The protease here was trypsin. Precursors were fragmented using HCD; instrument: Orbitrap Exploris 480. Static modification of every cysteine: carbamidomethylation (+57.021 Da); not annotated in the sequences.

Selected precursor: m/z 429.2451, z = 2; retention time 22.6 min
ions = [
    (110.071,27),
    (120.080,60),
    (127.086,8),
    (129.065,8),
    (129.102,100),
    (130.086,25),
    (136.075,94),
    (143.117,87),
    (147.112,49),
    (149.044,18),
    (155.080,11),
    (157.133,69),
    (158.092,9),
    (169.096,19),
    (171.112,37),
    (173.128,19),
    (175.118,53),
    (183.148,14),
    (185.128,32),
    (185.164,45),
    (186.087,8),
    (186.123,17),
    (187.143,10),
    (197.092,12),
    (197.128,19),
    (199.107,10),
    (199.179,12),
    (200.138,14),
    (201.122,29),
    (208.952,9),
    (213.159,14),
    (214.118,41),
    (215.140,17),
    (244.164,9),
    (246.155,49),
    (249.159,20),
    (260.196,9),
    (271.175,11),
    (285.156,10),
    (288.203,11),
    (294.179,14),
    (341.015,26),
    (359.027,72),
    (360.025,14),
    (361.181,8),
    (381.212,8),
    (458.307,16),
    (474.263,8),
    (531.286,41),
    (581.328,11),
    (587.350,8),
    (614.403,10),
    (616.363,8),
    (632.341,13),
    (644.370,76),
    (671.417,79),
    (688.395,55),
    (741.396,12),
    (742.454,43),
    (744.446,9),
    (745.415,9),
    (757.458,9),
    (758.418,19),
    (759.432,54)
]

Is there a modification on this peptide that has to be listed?
No reportable modification.

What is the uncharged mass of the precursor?
It comes to 856.476 Da, via (m/z − 1.00728) × 2.

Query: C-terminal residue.
Arginine, R.

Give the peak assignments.
y1-17 158.092 | y1 175.118 | a2 186.123 | b2-17 197.092 | b2 214.118 | y2 246.155 | y3 361.181 | y4 474.263 | y5 531.286 | y6 644.370 | y7 758.418

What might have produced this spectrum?
VNLGIDAR (secure, 99%)

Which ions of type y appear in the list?
y1, y2, y3, y4, y5, y6 and y7.

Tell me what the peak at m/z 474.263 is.
m/z 474.263 is identified as y4, representing the last 4 residues (IDAR), charge 1+.